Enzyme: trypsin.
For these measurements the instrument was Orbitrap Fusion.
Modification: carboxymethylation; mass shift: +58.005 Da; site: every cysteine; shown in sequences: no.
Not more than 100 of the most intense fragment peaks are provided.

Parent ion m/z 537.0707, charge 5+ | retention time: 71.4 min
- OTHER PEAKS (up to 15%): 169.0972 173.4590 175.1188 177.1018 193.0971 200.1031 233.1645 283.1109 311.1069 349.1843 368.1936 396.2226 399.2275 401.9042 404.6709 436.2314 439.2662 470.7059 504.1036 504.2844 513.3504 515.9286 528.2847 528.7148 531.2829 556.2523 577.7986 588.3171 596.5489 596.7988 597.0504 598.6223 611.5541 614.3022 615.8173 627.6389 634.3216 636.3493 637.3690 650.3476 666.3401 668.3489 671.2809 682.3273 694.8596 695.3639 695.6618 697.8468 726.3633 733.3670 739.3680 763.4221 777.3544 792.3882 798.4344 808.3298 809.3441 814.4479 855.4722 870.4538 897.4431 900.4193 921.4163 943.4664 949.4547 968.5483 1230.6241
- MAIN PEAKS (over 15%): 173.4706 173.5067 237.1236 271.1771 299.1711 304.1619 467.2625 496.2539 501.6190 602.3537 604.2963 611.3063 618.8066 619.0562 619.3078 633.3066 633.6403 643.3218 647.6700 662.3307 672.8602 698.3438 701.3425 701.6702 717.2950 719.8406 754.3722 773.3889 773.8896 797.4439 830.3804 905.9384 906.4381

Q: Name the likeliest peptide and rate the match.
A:
1. AAGVPALGFSPMNHTPVLLHDHDER (very strong, 99%)

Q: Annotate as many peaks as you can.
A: y1 at 175.12, b3 at 200.10, a4 at 271.18, b4 at 299.17, y2 at 304.16, b5 at 396.22, y6++ at 404.67, a6 at 439.27, b6 at 467.26, y4 at 556.25, y15+++ at 604.30, y10++ at 615.82, y16+++ at 633.31, y16+++ iso1 at 633.64, b8 at 637.37, y11++ at 666.34, y5 at 671.28, y17+++ at 682.33, y18+++ at 701.34, b15++ at 726.36, y6 at 808.33, y15++ at 905.94, y15++ iso1 at 906.44, y7 at 921.42, y16++ at 949.45, y10 at 1230.62